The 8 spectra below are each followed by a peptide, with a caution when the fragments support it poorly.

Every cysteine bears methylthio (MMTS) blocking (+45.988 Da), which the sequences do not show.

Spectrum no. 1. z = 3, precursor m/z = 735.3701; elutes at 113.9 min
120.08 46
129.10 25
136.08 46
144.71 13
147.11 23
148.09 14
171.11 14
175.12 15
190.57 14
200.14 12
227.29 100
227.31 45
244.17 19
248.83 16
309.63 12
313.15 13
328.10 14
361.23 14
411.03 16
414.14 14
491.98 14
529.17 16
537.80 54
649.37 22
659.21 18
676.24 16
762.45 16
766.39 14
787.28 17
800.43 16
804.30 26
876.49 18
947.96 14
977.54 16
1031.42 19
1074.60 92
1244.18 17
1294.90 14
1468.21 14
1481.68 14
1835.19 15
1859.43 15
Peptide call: no confident match

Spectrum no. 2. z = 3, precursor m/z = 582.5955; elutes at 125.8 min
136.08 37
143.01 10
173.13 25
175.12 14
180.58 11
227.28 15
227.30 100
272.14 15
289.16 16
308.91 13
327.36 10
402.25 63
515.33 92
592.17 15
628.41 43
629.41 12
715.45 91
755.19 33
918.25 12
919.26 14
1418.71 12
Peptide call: no confident match

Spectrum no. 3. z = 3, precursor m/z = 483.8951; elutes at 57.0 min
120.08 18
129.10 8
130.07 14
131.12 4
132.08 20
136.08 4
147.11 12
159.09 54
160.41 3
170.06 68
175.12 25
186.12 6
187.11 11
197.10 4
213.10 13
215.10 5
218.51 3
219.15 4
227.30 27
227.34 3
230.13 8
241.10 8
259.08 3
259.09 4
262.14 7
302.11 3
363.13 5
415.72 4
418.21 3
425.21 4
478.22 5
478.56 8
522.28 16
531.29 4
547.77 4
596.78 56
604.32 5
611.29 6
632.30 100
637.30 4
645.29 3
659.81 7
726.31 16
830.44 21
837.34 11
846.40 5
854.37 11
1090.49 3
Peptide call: WACGRPTTLQDR (0.99)
Fragment assignments: 159.09 = imm W, 175.12 = y1, 230.13 = a2, 302.11 = b5-NH3++, 363.13 = CGR internal, 415.72 = y7++, 418.21 = y3, 478.22 = precursor-NH3+++, 478.56 = precursor-NH3+++ M+1, 522.28 = y9++, 531.29 = y4, 596.78 = y10++, 632.30 = y11++, 830.44 = y7

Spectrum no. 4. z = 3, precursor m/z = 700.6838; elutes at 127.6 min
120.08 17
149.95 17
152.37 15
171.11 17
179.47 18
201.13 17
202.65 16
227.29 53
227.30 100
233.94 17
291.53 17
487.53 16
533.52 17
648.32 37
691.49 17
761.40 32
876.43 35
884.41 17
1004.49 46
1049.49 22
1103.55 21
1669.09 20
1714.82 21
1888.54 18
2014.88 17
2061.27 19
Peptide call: unknown

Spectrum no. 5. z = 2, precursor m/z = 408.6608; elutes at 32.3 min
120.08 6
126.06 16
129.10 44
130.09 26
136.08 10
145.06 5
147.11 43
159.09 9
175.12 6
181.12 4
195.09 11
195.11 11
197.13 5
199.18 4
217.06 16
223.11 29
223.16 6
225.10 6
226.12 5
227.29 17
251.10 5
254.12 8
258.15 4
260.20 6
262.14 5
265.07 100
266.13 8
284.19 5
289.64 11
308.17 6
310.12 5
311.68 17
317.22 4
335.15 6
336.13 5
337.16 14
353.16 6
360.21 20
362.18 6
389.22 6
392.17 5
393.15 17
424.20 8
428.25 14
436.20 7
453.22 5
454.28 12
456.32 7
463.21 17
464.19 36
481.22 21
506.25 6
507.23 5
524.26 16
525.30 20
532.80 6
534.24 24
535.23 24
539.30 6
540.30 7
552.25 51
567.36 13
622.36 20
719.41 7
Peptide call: none found

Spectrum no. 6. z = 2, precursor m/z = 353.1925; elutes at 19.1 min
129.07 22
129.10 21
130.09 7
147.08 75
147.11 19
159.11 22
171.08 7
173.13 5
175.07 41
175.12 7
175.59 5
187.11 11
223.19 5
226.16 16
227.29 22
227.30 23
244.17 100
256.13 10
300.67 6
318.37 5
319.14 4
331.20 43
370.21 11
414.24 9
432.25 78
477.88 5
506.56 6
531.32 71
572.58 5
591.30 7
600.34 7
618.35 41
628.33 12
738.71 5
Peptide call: SSVTSPK (0.98)
Fragment assignments: 129.10 = y1-H2O, 130.09 = y1-NH3, 147.08 = a2, 147.11 = y1, 159.11 = SV-CO internal, 175.07 = b2, 187.11 = SV internal, 226.16 = y2-H2O, 244.17 = y2, 256.13 = b3-H2O, 300.67 = y6-H2O++, 331.20 = y3, 414.24 = y4-H2O, 432.25 = y4, 531.32 = y5, 600.34 = y6-H2O, 618.35 = y6

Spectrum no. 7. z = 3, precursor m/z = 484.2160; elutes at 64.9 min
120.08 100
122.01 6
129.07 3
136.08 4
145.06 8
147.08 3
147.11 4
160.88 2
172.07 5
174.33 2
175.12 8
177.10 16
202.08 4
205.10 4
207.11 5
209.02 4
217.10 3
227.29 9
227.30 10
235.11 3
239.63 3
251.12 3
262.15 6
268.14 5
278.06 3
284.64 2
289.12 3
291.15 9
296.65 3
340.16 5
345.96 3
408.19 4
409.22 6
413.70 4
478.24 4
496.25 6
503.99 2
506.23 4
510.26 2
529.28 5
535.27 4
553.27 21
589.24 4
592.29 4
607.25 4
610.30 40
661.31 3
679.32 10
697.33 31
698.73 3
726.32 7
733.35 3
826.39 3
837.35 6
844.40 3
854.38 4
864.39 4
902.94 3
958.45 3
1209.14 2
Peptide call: GACISFFSSSSPSK (0.50); or other (0.50)
Fragment assignments: 120.08 = imm F, 129.07 = b2, 147.11 = y1, 278.06 = b3, 296.65 = y6++, 340.16 = y7++, 413.70 = y8++, 592.29 = y6, 661.31 = y7-H2O, 679.32 = y7, 826.39 = y8

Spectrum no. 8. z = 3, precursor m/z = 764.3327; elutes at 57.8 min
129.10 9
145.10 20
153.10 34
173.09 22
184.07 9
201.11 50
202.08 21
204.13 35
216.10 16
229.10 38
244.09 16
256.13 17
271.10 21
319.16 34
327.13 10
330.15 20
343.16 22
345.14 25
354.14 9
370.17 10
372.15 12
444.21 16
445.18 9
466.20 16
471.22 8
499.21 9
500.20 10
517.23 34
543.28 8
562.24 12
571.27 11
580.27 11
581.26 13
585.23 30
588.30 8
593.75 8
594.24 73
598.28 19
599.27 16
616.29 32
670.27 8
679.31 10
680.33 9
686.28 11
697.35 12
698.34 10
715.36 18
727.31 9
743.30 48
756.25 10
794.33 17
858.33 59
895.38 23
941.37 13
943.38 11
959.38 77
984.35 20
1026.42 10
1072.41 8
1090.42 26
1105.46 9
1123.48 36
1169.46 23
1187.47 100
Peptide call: no reliable match

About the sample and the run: The sample was taken from Arabidopsis thaliana. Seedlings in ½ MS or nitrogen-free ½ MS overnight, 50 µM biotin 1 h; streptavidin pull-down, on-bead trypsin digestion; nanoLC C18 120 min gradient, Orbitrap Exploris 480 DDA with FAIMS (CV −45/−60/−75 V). Recorded for this sample: strain: Col-0; material: seedlings, 7-day-old; extract: streptavidin pull-down of biotinylated proteins, on-bead trypsin digest. Digested with trypsin. The instrument was Orbitrap Exploris 480, and the fragmentation method was HCD.